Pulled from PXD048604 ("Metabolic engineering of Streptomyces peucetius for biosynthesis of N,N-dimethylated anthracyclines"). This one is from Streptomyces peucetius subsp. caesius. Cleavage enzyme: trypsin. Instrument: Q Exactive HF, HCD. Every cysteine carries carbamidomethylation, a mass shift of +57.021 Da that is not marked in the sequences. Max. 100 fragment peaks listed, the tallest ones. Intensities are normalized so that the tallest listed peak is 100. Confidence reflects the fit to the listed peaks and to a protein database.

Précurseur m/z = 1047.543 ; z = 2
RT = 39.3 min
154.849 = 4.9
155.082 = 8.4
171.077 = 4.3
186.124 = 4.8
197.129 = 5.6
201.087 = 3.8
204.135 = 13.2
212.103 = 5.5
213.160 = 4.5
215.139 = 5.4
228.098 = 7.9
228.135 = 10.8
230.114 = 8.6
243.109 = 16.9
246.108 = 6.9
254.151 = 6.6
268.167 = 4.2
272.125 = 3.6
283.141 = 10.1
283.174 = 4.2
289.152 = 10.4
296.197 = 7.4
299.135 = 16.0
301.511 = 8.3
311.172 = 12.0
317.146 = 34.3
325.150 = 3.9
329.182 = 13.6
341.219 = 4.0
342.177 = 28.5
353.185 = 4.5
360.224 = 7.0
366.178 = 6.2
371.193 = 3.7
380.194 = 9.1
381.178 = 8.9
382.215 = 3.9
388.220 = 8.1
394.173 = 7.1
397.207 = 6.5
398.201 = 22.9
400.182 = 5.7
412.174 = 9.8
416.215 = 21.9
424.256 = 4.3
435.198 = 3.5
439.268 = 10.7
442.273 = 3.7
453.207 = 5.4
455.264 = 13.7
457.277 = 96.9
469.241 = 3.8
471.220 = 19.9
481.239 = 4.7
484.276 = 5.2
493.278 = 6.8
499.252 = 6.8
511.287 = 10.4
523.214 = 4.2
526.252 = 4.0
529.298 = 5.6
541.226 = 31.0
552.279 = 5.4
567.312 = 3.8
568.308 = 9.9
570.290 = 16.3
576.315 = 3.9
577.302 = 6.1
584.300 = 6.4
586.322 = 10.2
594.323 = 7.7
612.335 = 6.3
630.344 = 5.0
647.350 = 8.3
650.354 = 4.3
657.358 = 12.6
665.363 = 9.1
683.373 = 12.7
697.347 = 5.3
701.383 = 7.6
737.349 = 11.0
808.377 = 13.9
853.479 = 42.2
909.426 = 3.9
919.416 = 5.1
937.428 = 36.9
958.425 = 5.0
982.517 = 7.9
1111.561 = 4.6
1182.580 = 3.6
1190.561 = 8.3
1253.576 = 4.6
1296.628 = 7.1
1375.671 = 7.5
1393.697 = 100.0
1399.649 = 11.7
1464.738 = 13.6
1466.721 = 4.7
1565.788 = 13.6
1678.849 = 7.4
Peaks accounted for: 657.358 is y7; 853.479 is y9 +PV; 982.517 is y10 +E; 1111.561 is y11 +E; 1182.580 is y12 +A; 1296.628 is y14 +GG; 1393.697 is y15 +P; 697.347 is y15++; 1464.738 is y16 +A; 1565.788 is y17 +T; 1678.849 is y18 +L; 246.108 is b3 +STG; 317.146 is b4 +A; 416.215 is b5 +V; 529.298 is b6 +L; 630.344 is b7 +T; 701.383 is b8 +A; 1375.671 is y15-H2O; 171.077 is b2-H2O; 228.098 is b3-H2O; 299.135 is b4-H2O; 398.201 is b5-H2O; 511.287 is b6-H2O; 612.335 is b7-H2O; 683.373 is b8-H2O; 289.152 is a4; 388.220 is a5; 212.103 is internal-PGG; 228.135 is internal-GAV; 230.114 is internal-TGA; 254.151 is internal-PVG; 283.141 is internal-APGG; 329.182 is internal-TGAV; 341.219 is internal-GAVL; 541.226 is internal-PGGAEE
Likeliest peptide: STGAVLTAPGGAEEPVGEPGVAK - firm
Mods: none
Monoisotopic mass: 2093.0641 Da
Intensity explained: 45%
Bonds covered: 12 of 22
Species: Streptomyces peucetius
Observed mass: 2093.071 Da